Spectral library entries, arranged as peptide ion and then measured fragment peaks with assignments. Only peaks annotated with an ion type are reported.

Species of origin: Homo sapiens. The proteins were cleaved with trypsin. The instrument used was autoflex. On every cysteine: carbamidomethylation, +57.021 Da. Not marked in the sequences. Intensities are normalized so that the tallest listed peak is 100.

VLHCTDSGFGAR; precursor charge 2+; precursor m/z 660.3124
m/z=332.206; relInt=5.6; ion=b3-H2O / m/z=350.216; relInt=24.2; ion=b3 / m/z=411.180; relInt=3.0; ion=internal-LHC / m/z=450.242; relInt=3.9; ion=y4 / m/z=482.251; relInt=3.4; ion=a4 / m/z=510.243; relInt=4.0; ion=b4 / m/z=545.227; relInt=5.1; ion=y10-H2O²⁺ / m/z=554.233; relInt=78.5; ion=y10²⁺ /
m/z=601.763; relInt=4.8; ion=y11-H2O²⁺ / m/z=610.773; relInt=17.2; ion=y11²⁺ / m/z=726.318; relInt=2.7; ion=b6 / m/z=792.357; relInt=2.8; ion=y8-H2O / m/z=810.369; relInt=52.2; ion=y8 / m/z=813.344; relInt=2.9; ion=b7 / m/z=970.400; relInt=100.0; ion=y9 / m/z=1107.457; relInt=15.4; ion=y10
Reliability: very high